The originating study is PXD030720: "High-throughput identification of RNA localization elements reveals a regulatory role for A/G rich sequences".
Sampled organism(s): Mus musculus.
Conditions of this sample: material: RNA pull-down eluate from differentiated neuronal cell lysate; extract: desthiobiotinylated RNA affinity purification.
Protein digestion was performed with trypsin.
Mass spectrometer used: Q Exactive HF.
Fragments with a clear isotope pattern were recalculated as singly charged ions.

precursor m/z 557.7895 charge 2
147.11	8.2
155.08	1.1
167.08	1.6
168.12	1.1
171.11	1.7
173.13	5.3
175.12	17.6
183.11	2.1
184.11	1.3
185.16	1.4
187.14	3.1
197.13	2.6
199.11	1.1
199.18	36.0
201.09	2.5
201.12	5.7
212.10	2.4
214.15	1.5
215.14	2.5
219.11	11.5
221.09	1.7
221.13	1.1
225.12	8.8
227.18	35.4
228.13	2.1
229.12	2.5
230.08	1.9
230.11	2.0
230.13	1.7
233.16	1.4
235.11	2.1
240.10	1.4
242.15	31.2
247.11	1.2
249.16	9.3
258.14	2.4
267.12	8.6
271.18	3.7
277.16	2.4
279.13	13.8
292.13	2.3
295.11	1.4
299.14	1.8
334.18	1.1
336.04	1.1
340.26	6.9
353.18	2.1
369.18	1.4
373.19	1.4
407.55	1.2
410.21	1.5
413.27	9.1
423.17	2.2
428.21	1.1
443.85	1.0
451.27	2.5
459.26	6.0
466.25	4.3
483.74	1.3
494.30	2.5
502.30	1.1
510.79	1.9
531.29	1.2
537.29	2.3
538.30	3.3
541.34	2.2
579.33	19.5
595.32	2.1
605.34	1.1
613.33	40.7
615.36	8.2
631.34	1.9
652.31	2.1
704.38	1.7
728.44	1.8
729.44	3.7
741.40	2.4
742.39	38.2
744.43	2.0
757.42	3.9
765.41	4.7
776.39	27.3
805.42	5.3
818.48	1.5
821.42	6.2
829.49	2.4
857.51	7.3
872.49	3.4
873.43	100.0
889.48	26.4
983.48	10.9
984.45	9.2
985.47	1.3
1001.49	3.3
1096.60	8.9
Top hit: IQMYGAYLR
Confidence: 0.99
Modifications: none
Calculated monoisotopic mass: 1113.5641 Da
Intensity explained: 35%
Cleavages seen: 6 of 8
From protein: Seipin (Bscl2, Q9Z2E9)
Protein positions: 207-215
Organism: Mus musculus
Measured neutral mass: 1113.564 Da
Order not shown by the fragments: G5-A6, Y7-L8
Assigned peaks:
175.12  y1+
214.15  a2+
225.12  b2-NH3+
242.15  b2+
271.18  y2-NH3+
292.13  internal YGA
373.19  b3+
423.17  internal QMY
451.27  y3+
579.33  y5+
742.39  y6+
873.43  y7+
1001.49  y8+